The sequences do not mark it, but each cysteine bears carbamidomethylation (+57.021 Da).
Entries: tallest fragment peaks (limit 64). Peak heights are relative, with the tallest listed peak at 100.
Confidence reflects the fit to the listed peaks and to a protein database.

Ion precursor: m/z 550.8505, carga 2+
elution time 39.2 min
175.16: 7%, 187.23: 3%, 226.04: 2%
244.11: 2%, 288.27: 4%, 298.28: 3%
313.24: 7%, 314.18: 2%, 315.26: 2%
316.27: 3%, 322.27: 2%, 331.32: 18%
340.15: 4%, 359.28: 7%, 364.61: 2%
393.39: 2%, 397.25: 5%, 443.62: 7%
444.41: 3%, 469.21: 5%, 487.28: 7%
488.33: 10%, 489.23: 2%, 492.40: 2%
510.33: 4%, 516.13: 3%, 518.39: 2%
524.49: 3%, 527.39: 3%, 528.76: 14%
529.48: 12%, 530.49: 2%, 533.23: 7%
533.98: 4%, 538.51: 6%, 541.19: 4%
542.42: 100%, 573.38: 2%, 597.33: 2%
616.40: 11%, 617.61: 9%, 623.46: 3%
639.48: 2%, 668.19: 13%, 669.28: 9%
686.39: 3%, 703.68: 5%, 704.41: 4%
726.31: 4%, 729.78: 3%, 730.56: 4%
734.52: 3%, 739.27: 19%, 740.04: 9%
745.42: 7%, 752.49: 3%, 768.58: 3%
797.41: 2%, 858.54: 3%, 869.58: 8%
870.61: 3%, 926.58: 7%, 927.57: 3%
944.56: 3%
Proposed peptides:
1. TITVLIERR (confident)
Modified residues: none | Molecular formula: C48H89N15O14 | Monoisotopic mass: 1099.6713 Da | Bonds covered: 5 of 8 | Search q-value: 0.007 | Precursor neutral mass: 1099.686 Da
Peak annotations:
331.32: y2
869.58: y7-NH3
926.58: b8
313.24: y2-H2O
175.16: y1
397.25: b4-H2O
510.33: b5-H2O
288.27: a3
187.23: a2
927.57: b8 isotope
752.49: b7-H2O
298.28: b3-H2O
316.27: b3
768.58: y6-NH3
623.46: b6-H2O
870.61: y7-NH3 isotope
686.39: y5
573.38: y4

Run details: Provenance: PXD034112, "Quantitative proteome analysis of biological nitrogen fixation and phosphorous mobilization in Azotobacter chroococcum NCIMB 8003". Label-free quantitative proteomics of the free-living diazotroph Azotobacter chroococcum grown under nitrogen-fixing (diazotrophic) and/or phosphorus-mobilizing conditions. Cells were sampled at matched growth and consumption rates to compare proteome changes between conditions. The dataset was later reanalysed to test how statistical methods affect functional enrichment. Conditions of this sample: organism: Azotobacter chroococcum; strain: NCIMB 8003; material: cells. Protease for the digest: trypsin. The spectra come from Orbitrap Fusion, and fragmentation was by CID. The fragment scans are low resolution (about ±0.5 m/z).